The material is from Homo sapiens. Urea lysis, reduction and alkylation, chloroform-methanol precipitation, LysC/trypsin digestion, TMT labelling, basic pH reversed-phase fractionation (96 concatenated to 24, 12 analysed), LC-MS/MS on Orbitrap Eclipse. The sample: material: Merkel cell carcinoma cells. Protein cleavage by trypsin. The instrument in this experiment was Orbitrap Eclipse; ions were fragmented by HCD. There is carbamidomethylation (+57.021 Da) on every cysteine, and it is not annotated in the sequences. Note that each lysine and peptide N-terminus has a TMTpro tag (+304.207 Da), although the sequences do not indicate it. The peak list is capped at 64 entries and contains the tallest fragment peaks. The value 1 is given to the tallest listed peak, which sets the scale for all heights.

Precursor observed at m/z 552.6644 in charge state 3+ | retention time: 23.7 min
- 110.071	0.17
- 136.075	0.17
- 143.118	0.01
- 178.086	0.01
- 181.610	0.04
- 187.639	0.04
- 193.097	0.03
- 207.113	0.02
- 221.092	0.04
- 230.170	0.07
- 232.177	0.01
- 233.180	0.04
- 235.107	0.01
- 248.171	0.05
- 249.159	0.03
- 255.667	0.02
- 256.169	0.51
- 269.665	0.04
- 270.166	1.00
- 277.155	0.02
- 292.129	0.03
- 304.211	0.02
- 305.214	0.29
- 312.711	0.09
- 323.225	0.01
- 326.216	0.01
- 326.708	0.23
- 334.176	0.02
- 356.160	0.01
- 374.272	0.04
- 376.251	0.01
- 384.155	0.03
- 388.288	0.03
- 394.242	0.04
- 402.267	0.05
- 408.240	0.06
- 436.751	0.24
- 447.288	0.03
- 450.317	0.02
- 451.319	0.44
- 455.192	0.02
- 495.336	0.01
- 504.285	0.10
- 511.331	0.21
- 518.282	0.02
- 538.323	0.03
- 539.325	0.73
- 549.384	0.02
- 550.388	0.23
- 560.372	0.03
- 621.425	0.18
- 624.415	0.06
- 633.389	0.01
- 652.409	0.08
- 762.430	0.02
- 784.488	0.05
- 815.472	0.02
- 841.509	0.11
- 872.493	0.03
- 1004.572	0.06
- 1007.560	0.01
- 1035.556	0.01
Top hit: PHIYGYAVK
Est. probability: 0.99
Modified residues: only the fixed ones
Error: +1.3 ppm
Protein match: Thiol S-methyltransferase TMT1A (TMT1A, Q9H8H3)
Residues: 236-244
Observed mass: 1654.971 Da
Order not fixed by the main ion series: none
Fragment matches: {"110.071": "H immonium", "136.075": "Y immonium", "193.097": "YG-CO internal", "207.113": "YA-CO internal", "221.092": "YG internal", "235.107": "YA internal", "249.159": "IY-CO internal", "270.166": "b2 2+", "277.155": "IY internal", "292.129": "GYA internal", "305.214": "intact tag", "326.708": "b3 2+", "334.176": "IYG internal", "374.272": "a1", "384.155": "YGY internal", "402.267": "b1", "408.240": "b4 2+", "436.751": "b5 2+", "451.319": "y1", "455.192": "YGYA internal", "511.331": "a2", "518.282": "b6 2+", "539.325": "b2", "550.388": "y2", "621.425": "y3", "624.415": "a3", "652.409": "b3", "784.488": "y4", "815.472": "b4", "841.509": "y5", "872.493": "b5", "1004.572": "y6", "1007.560": "a6", "1035.556": "b6"}